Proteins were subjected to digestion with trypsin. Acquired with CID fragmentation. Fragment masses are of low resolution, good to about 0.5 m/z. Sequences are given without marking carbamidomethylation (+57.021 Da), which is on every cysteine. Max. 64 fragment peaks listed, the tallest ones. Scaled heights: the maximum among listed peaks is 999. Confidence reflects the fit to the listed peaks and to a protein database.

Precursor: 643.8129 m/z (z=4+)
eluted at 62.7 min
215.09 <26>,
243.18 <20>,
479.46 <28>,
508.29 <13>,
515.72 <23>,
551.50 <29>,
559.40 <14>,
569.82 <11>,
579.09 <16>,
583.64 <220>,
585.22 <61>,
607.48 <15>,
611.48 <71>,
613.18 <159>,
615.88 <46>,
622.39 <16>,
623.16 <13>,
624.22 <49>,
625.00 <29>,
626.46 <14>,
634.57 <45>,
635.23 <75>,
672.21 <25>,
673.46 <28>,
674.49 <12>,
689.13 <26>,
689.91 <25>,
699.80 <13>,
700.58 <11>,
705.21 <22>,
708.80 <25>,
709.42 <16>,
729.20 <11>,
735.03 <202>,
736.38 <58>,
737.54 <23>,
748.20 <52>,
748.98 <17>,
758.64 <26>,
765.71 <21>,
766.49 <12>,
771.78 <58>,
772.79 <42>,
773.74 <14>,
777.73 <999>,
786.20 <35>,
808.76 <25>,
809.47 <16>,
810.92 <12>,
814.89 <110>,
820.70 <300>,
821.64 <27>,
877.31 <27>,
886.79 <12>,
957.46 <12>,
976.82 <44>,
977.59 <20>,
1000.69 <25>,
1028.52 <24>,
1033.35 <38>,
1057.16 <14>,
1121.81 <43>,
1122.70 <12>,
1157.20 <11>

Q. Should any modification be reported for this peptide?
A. None to report.

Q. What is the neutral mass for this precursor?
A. In daltons, 2571.222, from (m/z − 1.00728) × 4.

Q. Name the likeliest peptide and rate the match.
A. LEGAHLDYEKENSEHFNVEIAK - almost certain

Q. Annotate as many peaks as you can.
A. 673.46 y_6; 479.46 y_8^2+; 708.80 y_12^2+; 613.18 y_15^3+; 976.82 y_16^2+; 1033.35 y_17^2+; 777.73 y_20^3+; 243.18 b_2; 736.38 b_7; 1028.52 b_9; 1121.81 b_19^2+; 735.03 b_13-H2O^2+ or y_18^3+; 820.70 y_7 or y_21^3+; 674.49 y_6 iso1; 737.54 b_7 iso1